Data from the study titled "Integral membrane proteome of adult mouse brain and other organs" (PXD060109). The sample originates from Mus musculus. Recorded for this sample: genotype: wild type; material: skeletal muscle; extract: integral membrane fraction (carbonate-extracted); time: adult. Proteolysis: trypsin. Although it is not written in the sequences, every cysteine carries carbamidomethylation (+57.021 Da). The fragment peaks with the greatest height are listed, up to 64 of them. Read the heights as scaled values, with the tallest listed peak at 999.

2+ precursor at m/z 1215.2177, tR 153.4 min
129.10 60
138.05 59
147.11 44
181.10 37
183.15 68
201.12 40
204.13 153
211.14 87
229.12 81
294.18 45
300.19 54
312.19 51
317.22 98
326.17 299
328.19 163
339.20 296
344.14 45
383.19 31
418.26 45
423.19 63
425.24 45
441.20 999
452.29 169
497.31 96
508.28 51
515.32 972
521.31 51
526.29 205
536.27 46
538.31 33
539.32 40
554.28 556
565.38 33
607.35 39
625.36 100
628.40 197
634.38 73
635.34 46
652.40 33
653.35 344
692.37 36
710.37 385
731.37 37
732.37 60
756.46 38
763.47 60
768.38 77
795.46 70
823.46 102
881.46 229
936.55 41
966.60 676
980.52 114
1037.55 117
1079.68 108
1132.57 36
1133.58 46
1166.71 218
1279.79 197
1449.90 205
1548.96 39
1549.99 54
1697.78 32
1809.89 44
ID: [+27.9949]-SLVPLDDLVGIISLPLQIPTLGK (prob. 0.75); else S[+27.9949]LVPLDDLVGIISLPLQIPTLGK (prob. 0.10)
Protein's organism: Mus musculus | Neutral mass: 2428.421 Da
Peak annotations for the leading candidate:
441.20,internal PLDD
515.32,y5
966.60,y9
554.28,internal PLDDL
653.35,b6
326.17,internal PLD
339.20,internal PLQ
881.46,b8
1166.71,y11
1449.90,y14
1279.79,y12
628.40,y6
452.29,internal LPLQ
328.19,b3
204.13,y2
1037.55,b10
980.52,b9
1079.68,y10
625.36,a6
317.22,y3
497.31,y5-H2O
211.14,internal PL
229.12,b2
768.38,b7
183.15,internal PL-CO
129.10,y1-H2O
300.19,a3
312.19,internal IPT
635.34,b6-H2O
344.14,internal LDD
425.24,b4
418.26,y4
294.18,internal IPT-H2O
147.11,y1
201.12,a2
1548.96,y15
756.46,y7
538.31,b5